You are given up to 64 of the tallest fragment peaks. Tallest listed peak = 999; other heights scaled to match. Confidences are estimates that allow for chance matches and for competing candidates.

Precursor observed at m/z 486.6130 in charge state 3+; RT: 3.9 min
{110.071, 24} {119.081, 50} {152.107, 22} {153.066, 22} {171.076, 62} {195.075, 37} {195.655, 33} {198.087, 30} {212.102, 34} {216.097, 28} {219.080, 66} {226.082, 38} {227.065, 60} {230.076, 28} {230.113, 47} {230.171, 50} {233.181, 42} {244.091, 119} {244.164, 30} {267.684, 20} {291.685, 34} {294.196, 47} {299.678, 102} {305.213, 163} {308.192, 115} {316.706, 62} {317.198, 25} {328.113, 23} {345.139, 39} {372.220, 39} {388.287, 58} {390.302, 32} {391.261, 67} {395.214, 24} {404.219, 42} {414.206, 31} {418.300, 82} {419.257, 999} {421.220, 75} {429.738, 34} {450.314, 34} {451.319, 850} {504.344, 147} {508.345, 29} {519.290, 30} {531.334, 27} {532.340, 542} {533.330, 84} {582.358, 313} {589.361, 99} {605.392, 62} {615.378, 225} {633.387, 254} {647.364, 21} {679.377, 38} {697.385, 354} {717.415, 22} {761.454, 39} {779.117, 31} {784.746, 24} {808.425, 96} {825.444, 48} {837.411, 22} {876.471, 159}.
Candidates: {"[TMTpro]-NLTQDMK[TMTpro]": "99%"}
Calculated monoisotopic mass: 1456.8205 Da
Precursor mass error: -2.3 ppm
Bonds covered: 6 of 6
Taxon: Homo sapiens
Observed mass: 1456.817 Da
Fragment annotation: 212.102 is TQ-H2O internal, 216.097 is QD-CO internal, 230.113 is TQ internal, 244.091 is QD internal, 291.685 is y2^2+, 305.213 is whole tag, 345.139 is TQD internal, 391.261 is a1, 404.219 is y4-H2O^2+, 419.257 is b1, 451.319 is y1, 504.344 is a2, 532.340 is b2, 582.358 is y2, 605.392 is a3, 615.378 is b3-H2O, 633.387 is b3, 679.377 is y3-H2O, 697.385 is y3, 825.444 is y4, 876.471 is b5

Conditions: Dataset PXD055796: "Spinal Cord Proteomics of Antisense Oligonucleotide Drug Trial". The sample analysed here came from Homo sapiens. The protease here was trypsin. These are HCD spectra acquired on Orbitrap Astral.